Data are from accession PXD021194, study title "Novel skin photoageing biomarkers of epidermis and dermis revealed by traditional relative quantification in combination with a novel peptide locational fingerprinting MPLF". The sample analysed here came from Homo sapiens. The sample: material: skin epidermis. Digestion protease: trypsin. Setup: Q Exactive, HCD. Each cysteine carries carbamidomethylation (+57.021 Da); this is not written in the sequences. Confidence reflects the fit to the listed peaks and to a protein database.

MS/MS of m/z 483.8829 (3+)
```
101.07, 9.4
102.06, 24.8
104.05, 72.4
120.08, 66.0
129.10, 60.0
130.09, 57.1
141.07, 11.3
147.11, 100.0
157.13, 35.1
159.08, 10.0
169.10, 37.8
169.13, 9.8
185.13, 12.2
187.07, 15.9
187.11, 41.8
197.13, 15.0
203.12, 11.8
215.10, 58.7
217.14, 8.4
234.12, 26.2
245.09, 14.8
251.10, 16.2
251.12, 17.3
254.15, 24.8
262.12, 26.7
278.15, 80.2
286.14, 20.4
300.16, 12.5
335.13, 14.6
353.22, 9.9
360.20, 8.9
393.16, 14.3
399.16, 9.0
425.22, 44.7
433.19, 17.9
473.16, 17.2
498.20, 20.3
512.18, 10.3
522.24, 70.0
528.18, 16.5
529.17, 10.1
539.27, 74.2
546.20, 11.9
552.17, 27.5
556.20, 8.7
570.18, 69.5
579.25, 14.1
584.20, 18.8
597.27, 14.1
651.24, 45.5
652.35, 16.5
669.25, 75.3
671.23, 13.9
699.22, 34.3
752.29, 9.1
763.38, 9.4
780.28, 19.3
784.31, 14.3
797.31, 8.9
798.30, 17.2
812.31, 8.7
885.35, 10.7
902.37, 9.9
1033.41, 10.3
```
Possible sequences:
  VDALMDEINFMK with an aluminium ion in place of three protons (+23.958 Da) (unlocalised) (fairly high, 90%)
Protein match: Keratin, type II cytoskeletal 5 (KRT5, P13647)
Protein positions: 293-304
Protein's organism: Homo sapiens
Precursor neutral mass: 1448.627 Da
Annotated peaks:
```
101.07, 9.4 "unassigned"
102.06, 24.8 "imm. E"
104.05, 72.4 "imm. M"
120.08, 66.0 "imm. F"
129.10, 60.0 "y1-H2O"
130.09, 57.1 "y1-NH3"
141.07, 11.3 "unassigned"
147.11, 100.0 "y1"
157.13, 35.1 "internal AL-CO"
159.08, 10.0 "internal DA-CO"
169.10, 37.8 "unassigned"
169.13, 9.8 "unassigned"
185.13, 12.2 "internal AL"
187.07, 15.9 "internal DA"
187.11, 41.8 "a2"
197.13, 15.0 "unassigned"
203.12, 11.8 "unassigned"
215.10, 58.7 "b2"
217.14, 8.4 "unassigned"
234.12, 26.2 "internal NF-CO"
245.09, 14.8 "unassigned"
251.10, 16.2 "unassigned"
251.12, 17.3 "unassigned"
254.15, 24.8 "unassigned"
262.12, 26.7 "internal NF"
278.15, 80.2 "y2"
286.14, 20.4 "b3"
300.16, 12.5 "internal DAL"
335.13, 14.6 "unassigned"
353.22, 9.9 "unassigned"
360.20, 8.9 "unassigned"
393.16, 14.3 "internal NFM"
399.16, 9.0 "unassigned"
425.22, 44.7 "y3"
433.19, 17.9 "unassigned"
473.16, 17.2 "unassigned"
498.20, 20.3 "unassigned"
512.18, 10.3 "unassigned"
522.24, 70.0 "y4-NH3"
528.18, 16.5 "unassigned"
529.17, 10.1 "unassigned"
539.27, 74.2 "y4"
546.20, 11.9 "unassigned"
552.17, 27.5 "unassigned"
556.20, 8.7 "unassigned"
570.18, 69.5 "unassigned"
579.25, 14.1 "unassigned"
584.20, 18.8 "unassigned"
597.27, 14.1 "unassigned"
651.24, 45.5 "b6-H2O"
652.35, 16.5 "y5"
669.25, 75.3 "b6"
671.23, 13.9 "unassigned"
699.22, 34.3 "unassigned"
752.29, 9.1 "unassigned"
763.38, 9.4 "y6-H2O"
780.28, 19.3 "b7-H2O"
784.31, 14.3 "unassigned"
797.31, 8.9 "unassigned"
798.30, 17.2 "b7"
812.31, 8.7 "unassigned"
885.35, 10.7 "unassigned"
902.37, 9.9 "y7-H2O"
1033.41, 10.3 "y8-H2O"
```